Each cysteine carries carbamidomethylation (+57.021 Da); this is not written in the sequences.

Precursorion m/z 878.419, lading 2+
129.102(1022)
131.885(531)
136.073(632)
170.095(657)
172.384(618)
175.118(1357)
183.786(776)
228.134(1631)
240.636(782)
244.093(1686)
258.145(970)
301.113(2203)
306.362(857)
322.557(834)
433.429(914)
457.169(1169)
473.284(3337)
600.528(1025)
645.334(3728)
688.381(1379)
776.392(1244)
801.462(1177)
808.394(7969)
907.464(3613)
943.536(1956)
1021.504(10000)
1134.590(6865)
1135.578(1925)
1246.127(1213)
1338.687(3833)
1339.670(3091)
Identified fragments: 136.073 (Imm-Y), 175.118 (y1), 228.134 (int. IN), 244.093 (int. NE), 301.113 (int. NEG), 457.169 (b5-H2O), 473.284 (y5), 645.334 (y7), 808.394 (y8), 907.464 (y9), 1021.504 (y10), 1134.590 (y11), 1338.687 (y13)
Possible peptides: {"SSNEGFINVYGDAGAVR": "99%"}
Formula: C75H114N22O27
Theoretical neutral mass: 1754.8224 Da
Explained intensity: 70%
Protein match: BMC domain protein (HMP0721_2479, E6MKE3)
Organism: Pseudoramibacter alactolyticus
Order not fixed by the main ion series: S1-E4, G5-F6, G11-D12, A13-V16

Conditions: Organisms in this study: Anaerostipes caccae and Pseudoramibacter alactolyticus. The sample: material: cells; time: mid-exponential phase. Digested with trypsin. Acquisition details: instrument Q Exactive, fragmentation HCD.